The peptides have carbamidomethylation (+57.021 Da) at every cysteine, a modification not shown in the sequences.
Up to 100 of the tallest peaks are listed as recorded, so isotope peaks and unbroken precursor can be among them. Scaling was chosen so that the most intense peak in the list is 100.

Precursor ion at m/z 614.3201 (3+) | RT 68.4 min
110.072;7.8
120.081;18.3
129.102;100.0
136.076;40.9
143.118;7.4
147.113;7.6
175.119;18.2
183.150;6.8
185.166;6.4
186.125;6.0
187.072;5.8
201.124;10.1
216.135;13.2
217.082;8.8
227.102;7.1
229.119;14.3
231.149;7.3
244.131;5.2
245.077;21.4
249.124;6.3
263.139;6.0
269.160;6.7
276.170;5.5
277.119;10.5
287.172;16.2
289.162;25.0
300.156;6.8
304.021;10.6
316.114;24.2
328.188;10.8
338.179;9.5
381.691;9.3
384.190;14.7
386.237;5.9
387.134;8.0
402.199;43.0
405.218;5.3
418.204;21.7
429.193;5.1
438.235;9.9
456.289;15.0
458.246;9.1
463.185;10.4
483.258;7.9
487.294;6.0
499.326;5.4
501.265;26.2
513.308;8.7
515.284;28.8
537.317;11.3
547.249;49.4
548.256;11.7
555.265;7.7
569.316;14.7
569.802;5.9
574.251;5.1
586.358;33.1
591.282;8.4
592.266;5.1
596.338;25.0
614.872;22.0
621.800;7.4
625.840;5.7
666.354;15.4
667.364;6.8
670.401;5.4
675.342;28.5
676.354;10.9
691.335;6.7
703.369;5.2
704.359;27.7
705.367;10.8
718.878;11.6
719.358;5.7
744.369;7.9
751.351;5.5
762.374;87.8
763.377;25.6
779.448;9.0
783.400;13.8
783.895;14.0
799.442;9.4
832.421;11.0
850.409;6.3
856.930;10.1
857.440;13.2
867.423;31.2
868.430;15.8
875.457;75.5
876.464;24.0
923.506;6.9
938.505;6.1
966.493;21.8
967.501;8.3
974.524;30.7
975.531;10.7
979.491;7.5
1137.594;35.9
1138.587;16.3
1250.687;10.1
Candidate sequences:
1) KFEGEIYVLSKEEGGR, high, 99%
Modifications: none
Matched intensity: 56%
Protein match: Elongation factor Tu (tuf, A0AAI8QHM7)
Position in protein: 309-324
Neutral mass: 1839.938 Da
Marked peaks: 175.119: y1 | 289.162: y3 | 418.204: y4 | 547.249: y5 | 675.342: y6 | 338.179: y6++ | 762.374: y7 | 381.691: y7++ | 875.457: y8 | 438.235: y8++ | 974.524: y9 | 1137.594: y10 | 1250.687: y11 | 625.840: y11++ | 718.878: y13++ | 783.400: y14++ | 856.930: y15++ | 276.170: b2 | 405.218: b3 | 591.282: b5 | 704.359: b6 | 867.423: b7 | 966.493: b8 | 744.369: y7-H2O | 857.440: y8-H2O | 574.251: b5-NH3 | 850.409: b7-NH3 | 703.369: b12-H2O++ | 187.072: EG internal | 201.124: LS internal | 216.135: SK internal | 249.124: FE-CO internal | 263.139: YV internal | 277.119: FE internal | 300.156: GEI internal | 316.114: EGE internal | 463.185: FEGE internal | 120.081: imm. F | 136.076: imm. Y | 548.256: y5 iso1 | 705.367: b6 iso1 | 763.377: y7 iso1 | 783.895: y14++ iso1 | 868.430: b7 iso1 | 876.464: y8 iso1 | 967.501: b8 iso1 | 975.531: y9 iso1

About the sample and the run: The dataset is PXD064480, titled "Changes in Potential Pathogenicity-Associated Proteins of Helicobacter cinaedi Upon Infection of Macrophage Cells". Sample organism: Helicobacter cinaedi CCUG 18818 = ATCC BAA-847. Recorded for this sample: strain: ATCC BAA-847. Proteolysis: trypsin. Tandem mass spectra were obtained on Q Exactive HF.